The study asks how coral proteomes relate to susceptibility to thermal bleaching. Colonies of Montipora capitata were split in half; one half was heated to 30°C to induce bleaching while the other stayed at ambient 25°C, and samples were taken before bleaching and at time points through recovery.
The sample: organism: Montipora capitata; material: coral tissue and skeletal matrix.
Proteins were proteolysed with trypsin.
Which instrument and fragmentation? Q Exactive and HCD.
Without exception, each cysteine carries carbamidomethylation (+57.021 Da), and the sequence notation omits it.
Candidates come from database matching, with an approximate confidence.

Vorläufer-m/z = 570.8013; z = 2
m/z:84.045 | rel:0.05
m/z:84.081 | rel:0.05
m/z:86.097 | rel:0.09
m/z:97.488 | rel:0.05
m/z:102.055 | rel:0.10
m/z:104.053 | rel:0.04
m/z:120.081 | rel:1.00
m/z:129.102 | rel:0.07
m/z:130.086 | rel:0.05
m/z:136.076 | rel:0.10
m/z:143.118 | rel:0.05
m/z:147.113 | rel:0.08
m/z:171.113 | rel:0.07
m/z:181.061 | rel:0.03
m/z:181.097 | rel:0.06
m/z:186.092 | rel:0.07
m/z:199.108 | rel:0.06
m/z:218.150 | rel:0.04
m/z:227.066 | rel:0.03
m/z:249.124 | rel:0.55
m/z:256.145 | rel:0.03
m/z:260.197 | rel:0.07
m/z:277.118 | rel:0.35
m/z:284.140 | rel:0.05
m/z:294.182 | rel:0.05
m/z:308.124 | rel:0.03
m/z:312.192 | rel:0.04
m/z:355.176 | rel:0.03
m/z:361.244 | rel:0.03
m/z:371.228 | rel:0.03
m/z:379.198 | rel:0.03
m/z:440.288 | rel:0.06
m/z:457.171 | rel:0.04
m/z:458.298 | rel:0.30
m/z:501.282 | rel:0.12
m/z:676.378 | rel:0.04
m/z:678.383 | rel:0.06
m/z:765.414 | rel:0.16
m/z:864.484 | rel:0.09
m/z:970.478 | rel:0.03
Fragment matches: no ion series assigned
Peptide candidates: not identified
Precursor neutral mass: 1139.588 Da